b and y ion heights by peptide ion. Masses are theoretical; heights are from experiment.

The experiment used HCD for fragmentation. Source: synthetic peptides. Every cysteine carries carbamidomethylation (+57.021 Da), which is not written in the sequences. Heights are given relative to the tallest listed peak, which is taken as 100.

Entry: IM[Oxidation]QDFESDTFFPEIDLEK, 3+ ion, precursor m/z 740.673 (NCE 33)
147.113	37 y1+
261.127	12 b2+
389.239	11 y3+
422.227	40 y7++
504.212	14 b4+
504.266	15 y4+
617.350	19 y5+
746.393	11 y6+
780.323	19 b6+
843.446	100 y7+
990.514	31 y8+
1137.583	12 y9+

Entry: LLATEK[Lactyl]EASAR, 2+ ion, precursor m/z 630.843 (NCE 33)
175.119	18 y1+
227.175	41 b2+
246.156	3 y2+
298.213	7 b3+
333.188	9 y3+
367.196	3 y6++
399.260	2 b4+
404.225	15 y4+
431.717	3 y7++
482.241	3 y8++
508.269	1 b9++
517.759	1 y9++
533.268	26 y5+
543.787	1 b10++
733.384	37 y6+
862.427	29 y7+
963.474	54 y8+
1015.531	2 b9+
1034.511	100 y9+
1147.595	11 y10+

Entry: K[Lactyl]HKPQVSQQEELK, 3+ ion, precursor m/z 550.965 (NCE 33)
147.113	51 y1+
260.197	44 y2+
338.182	91 b2+
389.239	6 y3+
395.732	27 b6++
439.248	10 b7++
466.277	22 b3+
503.277	13 b8++
518.282	16 y4+
567.307	13 b9++
593.309	7 y10++
631.828	25 b10++
646.341	32 y5+
657.357	30 y11++
691.389	18 b5+
696.349	22 b11++
725.886	12 y12++
752.891	7 b12++
774.399	26 y6+
790.457	18 b6+
861.431	100 y7+
877.489	5 b7+
960.500	26 y8+
1005.548	8 b8+
1185.611	31 y10+

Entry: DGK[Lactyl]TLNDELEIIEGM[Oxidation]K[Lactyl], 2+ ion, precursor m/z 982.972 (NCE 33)
173.056	10 b2+
373.172	100 b3+
474.219	30 b4+
552.233	19 y4+
665.317	13 y5+
778.401	11 y6+
1149.571	14 y9+
1264.598	14 y10+
1378.641	13 y11+
1592.772	15 y13+

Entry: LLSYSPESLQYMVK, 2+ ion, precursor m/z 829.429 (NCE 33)
147.113	26 y1+
227.175	67 b2+
246.181	14 y2+
314.207	49 b3+
377.222	9 y3+
540.285	28 y4+
547.781	26 y9++
668.344	12 y5+
781.428	12 y6+
868.460	23 y7+
990.514	8 b9+
997.502	17 y8+
1094.555	100 y9+
1181.587	56 y10+
1344.650	19 y11+
1431.682	34 y12+

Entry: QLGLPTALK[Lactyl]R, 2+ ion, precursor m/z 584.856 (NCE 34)
175.119	7 y1+
242.150	12 b2+
299.171	14 b3+
375.235	2 y2+
379.232	13 y6++
412.255	2 b4+
488.319	3 y3+
559.356	6 y4+
660.404	9 y5+
757.457	100 y6+
870.541	4 y7+
927.562	38 y8+
1040.646	3 y9+

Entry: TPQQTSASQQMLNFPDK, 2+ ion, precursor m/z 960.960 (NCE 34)
147.113	14 y1+
199.108	13 b2+
262.140	16 y2+
327.166	11 b3+
359.193	100 y3+
455.225	22 b4+
506.261	31 y4+
556.273	10 b5+
620.304	27 y5+
643.305	2 b6+
714.342	3 b7+
733.388	15 y6+
801.374	3 b8+
864.428	16 y7+
910.436	3 y16++
929.432	6 b9+
992.487	10 y8+
1057.491	7 b10+
1120.546	7 y9+
1188.531	3 b11+
1207.578	22 y10+
1278.615	15 y11+
1365.647	25 y12+
1466.694	23 y13+
1594.753	10 y14+
1722.812	2 y15+

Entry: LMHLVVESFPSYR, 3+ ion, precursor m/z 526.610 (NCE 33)
175.119	21 y1+
261.637	31 y4++
338.182	7 y2+
382.191	17 b3+
425.214	21 y3+
495.275	15 b4+
522.267	100 y4+
594.343	20 b5+
669.336	9 y5+
693.412	10 b6+
756.367	13 y6+
822.454	6 b7+
885.410	4 y7+
909.486	4 b8+